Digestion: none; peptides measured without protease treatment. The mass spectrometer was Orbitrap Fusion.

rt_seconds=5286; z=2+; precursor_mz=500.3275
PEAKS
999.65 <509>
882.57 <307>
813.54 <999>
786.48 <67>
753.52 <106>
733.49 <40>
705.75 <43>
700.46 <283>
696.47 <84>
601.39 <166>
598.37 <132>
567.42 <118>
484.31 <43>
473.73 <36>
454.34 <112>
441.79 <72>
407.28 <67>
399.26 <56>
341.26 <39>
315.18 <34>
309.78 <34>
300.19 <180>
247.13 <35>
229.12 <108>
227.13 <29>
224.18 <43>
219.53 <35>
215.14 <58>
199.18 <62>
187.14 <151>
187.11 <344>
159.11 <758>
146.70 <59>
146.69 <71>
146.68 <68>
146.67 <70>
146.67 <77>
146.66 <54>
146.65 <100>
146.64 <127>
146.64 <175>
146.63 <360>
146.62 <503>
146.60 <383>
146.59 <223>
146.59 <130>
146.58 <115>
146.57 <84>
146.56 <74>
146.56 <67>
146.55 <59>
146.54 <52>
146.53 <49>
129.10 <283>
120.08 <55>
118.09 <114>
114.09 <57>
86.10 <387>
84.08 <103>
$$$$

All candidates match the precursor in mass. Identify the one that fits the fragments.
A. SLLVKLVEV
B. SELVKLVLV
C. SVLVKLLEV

C; SVLVKLLEV.

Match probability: 98%
Explained peaks: 84.08 [imm. K-NH3] | 86.10 [imm. L/I] | 118.09 [y1] | 159.11 [a2] | 187.11 [b2] | 229.12 [y2-H2O] | 247.13 [y2] | 300.19 [b3] | 341.26 [internal LVK] | 399.26 [b4] | 407.28 [y7²⁺] | 441.79 [b8²⁺] | 454.34 [internal LVKL] | 484.31 [internal KLLE] | 601.39 [y5] | 700.46 [y6] | 753.52 [b7] | 813.54 [y7] | 882.57 [b8] | 999.65 [precursor]